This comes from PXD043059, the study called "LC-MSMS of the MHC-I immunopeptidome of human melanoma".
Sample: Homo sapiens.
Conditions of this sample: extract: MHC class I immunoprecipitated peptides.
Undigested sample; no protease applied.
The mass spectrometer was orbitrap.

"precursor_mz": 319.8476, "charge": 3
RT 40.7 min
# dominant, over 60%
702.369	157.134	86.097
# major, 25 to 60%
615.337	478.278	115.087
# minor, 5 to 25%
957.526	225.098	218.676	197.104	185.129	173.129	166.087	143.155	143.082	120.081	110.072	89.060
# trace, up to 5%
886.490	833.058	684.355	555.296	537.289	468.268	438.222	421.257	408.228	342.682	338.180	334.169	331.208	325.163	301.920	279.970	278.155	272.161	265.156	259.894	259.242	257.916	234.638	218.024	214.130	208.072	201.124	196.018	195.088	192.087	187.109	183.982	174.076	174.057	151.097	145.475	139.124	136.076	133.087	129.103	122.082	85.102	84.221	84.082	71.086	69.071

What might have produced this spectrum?
AAISHGRVF
Confidence: near certain

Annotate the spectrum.
L/I immonium = 86.097, H immonium = 110.072, a2+ = 115.087, F immonium = 120.081, b2+ = 143.082, int. AI-CO = 157.134, y1+ = 166.087, int. IS-CO = 173.129, int. AI = 185.129, int. HG = 195.088, int. SH-CO = 197.104, int. IS = 201.124, int. GR = 214.130, int. SH = 225.098, y2+ = 265.156, int. AIS = 272.161, y6-H2O++ = 342.682, y7++ = 408.228, y3+ = 421.257, int. SHGR = 438.222, y4+ = 478.278, y5+ = 615.337, y6-H2O+ = 684.355, y6+ = 702.369, y8+ = 886.490, p+ = 957.526

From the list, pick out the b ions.
b2.

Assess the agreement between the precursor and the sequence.
The calculated m/z equals 319.8470; accordingly, the error equals +1.8 ppm.